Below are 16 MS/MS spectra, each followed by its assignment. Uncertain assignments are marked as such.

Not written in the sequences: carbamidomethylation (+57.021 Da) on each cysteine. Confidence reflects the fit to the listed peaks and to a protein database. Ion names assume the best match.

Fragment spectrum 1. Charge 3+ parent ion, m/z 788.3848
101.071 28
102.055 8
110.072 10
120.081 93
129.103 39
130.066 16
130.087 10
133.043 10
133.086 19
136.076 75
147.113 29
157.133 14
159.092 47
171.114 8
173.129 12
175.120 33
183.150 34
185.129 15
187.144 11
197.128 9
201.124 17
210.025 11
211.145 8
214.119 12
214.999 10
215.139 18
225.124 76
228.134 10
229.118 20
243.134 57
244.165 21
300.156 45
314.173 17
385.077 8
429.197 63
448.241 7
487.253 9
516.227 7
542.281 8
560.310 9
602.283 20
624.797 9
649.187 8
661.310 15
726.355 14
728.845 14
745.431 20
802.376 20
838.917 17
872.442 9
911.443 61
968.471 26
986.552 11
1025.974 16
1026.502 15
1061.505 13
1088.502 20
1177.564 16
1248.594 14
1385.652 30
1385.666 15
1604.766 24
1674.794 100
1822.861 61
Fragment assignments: nothing assigned
Peptide: no reliable match

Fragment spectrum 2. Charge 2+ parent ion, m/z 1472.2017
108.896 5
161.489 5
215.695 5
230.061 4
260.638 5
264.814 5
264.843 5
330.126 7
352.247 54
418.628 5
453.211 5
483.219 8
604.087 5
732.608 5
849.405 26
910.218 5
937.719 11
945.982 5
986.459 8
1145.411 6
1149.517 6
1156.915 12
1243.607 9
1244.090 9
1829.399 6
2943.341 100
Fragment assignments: nothing assigned
Peptide: no reliable match

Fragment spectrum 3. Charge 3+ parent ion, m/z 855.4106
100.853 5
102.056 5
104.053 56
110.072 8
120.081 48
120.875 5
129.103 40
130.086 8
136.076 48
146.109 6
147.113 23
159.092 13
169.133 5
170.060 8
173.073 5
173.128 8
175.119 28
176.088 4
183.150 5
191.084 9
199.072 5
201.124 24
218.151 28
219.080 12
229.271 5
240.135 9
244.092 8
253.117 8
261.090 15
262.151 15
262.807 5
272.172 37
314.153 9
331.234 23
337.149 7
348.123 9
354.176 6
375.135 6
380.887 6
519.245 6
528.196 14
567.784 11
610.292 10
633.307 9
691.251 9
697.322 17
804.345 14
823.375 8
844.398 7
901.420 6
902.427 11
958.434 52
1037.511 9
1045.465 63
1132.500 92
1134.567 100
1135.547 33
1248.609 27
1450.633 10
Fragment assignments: nothing assigned
Peptide: not identified

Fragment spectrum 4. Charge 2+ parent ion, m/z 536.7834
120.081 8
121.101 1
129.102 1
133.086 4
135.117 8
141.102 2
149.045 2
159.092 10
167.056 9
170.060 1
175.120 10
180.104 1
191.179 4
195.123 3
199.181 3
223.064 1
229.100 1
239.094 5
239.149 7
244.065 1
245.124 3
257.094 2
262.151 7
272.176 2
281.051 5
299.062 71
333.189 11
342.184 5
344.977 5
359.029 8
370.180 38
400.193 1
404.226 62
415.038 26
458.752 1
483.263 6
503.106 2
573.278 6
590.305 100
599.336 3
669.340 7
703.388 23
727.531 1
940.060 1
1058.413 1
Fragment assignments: nothing assigned
Peptide: unassigned

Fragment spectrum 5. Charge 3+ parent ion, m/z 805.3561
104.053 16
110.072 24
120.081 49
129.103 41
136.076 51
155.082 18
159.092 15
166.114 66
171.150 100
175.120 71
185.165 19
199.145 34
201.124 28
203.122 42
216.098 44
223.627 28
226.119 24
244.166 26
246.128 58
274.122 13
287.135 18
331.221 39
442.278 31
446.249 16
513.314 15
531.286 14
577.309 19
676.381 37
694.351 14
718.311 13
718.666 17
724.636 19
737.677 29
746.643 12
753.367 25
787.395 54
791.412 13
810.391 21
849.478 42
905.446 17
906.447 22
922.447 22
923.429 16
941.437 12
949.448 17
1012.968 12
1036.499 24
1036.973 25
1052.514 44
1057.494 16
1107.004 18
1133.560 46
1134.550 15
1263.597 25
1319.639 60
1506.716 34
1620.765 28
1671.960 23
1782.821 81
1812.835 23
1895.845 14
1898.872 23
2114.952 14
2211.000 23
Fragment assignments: nothing assigned
Peptide: not identified

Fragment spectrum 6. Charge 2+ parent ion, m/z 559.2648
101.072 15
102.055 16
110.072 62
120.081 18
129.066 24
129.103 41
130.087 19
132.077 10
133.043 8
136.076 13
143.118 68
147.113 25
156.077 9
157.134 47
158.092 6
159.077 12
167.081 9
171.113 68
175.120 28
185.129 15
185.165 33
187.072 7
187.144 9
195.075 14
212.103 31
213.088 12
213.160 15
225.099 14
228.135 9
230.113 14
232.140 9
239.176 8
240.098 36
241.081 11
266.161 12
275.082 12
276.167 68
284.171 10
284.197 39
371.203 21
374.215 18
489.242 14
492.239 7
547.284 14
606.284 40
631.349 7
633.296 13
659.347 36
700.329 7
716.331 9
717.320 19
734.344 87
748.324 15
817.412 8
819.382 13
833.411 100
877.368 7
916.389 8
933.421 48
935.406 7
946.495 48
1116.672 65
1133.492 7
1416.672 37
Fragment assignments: nothing assigned
Peptide: no reliable match

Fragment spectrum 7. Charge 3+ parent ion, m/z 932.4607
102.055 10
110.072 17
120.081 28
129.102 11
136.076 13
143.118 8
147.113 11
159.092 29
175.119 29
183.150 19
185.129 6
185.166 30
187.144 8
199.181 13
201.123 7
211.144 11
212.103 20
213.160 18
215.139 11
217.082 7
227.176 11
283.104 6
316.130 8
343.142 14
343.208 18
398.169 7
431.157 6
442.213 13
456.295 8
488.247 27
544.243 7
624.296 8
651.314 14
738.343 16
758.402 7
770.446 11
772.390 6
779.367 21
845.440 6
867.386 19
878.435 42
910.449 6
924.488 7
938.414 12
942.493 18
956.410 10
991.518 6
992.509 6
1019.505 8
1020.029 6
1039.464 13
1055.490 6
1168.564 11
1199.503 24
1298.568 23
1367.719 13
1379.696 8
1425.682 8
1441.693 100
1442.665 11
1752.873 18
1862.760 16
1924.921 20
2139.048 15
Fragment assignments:
102.055: immonium E
110.072: immonium H
159.092: immonium W
175.119: y1+
201.123: a2+
431.157: DWE internal
544.243: b4+
624.296: y10++
1019.505: y18++
1441.693: y12+
1752.873: y15+
1924.921: y17+
2139.048: y19+
Peptide: LDWELTLGDTPLPPHLETCLSTMR
Reliability: high
Modifications: only the fixed ones
Backbone bonds with an ion: 8 of 23
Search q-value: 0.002
From protein: peptidylprolyl isomerase (Tb10.61.0180, Q387Q5)
Protein positions: 198-221
Likely interfering peptide: ENTALTAAVALPNMVVCTAESYPSER/3 at m/z 932.12, with y4+ 488.247, y6+ 738.343, y7+ 867.386, y8+ 938.414, b10+ 942.493, y9+ 1039.464, y10+ 1199.503, y11+ 1298.568

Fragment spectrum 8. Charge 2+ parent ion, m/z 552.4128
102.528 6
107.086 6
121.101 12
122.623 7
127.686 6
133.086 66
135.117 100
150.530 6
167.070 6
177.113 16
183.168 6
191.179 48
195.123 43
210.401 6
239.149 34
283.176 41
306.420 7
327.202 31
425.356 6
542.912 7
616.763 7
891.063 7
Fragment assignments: nothing assigned
Peptide: none found

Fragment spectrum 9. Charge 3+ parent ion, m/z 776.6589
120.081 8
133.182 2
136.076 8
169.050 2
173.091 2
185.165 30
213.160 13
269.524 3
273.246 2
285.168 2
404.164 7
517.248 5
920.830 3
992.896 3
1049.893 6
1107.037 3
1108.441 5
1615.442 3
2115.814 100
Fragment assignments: nothing assigned
Peptide: unidentified

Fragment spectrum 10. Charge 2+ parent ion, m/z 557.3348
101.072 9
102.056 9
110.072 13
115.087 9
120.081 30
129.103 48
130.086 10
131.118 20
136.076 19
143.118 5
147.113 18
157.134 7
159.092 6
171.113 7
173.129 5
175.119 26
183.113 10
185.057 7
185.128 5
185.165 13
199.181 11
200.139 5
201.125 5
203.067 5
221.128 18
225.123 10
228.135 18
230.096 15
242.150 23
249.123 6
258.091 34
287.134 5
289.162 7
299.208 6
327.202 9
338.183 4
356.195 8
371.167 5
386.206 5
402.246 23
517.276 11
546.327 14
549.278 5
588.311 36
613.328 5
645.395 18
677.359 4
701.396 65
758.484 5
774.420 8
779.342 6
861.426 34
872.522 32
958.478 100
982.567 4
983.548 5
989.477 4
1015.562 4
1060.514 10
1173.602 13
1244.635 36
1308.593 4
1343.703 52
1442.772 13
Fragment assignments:
101.072: immonium Q
129.103: y1-H2O+
130.086: y1-NH3+
147.113: y1+
225.123: b2-NH3+
242.150: b2+
338.183: b3-H2O+
356.195: b3+
546.327: y5+
645.395: y6+
758.484: y7+
872.522: y8+
982.567: y9-H2O+
983.548: y9-NH3+
Peptide: LQNIVTNAIK
Reliability: high
Modifications: none
Backbone bonds with an ion: 5 of 9
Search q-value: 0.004
From protein: Paraflagellar rod protein, putative (28H13.515, Q586U8)
Protein positions: 378-387

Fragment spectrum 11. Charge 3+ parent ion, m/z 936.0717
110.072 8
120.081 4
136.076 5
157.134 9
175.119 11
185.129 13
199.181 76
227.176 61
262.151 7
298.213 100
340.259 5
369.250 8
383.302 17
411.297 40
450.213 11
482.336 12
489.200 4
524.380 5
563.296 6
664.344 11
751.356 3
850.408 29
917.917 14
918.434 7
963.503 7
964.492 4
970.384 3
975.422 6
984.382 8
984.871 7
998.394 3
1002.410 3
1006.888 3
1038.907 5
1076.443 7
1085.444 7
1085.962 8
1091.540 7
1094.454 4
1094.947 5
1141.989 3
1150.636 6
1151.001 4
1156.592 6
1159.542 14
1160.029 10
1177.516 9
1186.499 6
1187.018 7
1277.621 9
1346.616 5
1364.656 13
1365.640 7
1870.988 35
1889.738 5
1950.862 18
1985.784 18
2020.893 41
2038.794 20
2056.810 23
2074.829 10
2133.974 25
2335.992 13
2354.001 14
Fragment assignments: nothing assigned
Peptide: unassigned

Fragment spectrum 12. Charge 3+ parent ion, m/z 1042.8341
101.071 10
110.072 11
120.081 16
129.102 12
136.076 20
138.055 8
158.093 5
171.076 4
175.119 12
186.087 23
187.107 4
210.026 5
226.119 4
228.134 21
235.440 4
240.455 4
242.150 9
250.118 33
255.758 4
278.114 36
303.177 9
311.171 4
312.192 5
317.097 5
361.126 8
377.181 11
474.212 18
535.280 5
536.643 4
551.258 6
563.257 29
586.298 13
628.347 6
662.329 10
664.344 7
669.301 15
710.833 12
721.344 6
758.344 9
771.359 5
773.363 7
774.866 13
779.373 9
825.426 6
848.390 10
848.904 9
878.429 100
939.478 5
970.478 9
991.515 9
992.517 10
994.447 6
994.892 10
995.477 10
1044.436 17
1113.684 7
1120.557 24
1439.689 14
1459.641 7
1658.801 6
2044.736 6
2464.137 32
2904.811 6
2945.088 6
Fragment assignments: nothing assigned
Peptide: none found

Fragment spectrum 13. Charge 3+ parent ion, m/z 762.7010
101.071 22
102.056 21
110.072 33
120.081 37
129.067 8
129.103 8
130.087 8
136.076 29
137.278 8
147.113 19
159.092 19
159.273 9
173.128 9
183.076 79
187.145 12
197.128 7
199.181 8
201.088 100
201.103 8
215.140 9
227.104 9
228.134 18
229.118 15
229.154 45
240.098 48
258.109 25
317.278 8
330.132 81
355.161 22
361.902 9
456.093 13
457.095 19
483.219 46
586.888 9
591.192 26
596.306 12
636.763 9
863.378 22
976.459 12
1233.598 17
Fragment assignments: nothing assigned
Peptide: unidentified

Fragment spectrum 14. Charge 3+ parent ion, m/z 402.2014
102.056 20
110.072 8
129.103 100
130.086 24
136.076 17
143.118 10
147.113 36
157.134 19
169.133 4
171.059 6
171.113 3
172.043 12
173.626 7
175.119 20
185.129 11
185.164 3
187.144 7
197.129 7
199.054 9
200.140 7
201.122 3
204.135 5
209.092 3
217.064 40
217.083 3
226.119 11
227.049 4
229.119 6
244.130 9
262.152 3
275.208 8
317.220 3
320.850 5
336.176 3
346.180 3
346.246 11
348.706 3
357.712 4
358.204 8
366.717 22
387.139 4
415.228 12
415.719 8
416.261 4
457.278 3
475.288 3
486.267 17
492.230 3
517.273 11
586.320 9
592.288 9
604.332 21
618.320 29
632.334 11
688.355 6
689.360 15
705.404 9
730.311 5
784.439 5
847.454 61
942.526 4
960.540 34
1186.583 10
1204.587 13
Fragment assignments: nothing assigned
Peptide: unassigned

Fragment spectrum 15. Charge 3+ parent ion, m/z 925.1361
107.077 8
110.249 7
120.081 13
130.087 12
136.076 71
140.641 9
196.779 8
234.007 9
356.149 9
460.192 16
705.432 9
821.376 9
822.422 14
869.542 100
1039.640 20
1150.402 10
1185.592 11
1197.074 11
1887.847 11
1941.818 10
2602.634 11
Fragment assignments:
120.081: immonium F
130.087: y1-NH3+
136.076: immonium Y
869.542: y8+
1039.640: y10+
1887.847: b17-NH3+
Peptide: AFDSNDSQTTVYEYLGIPVLQATIK
Reliability: low

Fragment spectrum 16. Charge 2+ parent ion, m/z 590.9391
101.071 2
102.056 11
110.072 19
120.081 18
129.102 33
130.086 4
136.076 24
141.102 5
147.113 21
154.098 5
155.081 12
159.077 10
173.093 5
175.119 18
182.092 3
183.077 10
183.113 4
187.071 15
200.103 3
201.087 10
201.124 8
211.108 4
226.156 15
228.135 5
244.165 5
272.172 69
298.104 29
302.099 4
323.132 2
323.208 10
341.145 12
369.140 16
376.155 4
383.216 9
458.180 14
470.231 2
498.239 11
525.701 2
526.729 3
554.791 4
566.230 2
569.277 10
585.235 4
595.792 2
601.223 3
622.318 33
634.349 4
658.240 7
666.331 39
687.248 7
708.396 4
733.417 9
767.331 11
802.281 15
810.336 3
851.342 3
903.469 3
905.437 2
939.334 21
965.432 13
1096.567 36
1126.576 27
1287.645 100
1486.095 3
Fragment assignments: nothing assigned
Peptide: unknown

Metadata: Species of origin: Trypanosoma brucei. Protease used: trypsin. Note that the instrument was Q Exactive. The peak lists were processed by MaxQuant, which moves fragments of known charge to their 1+ m/z.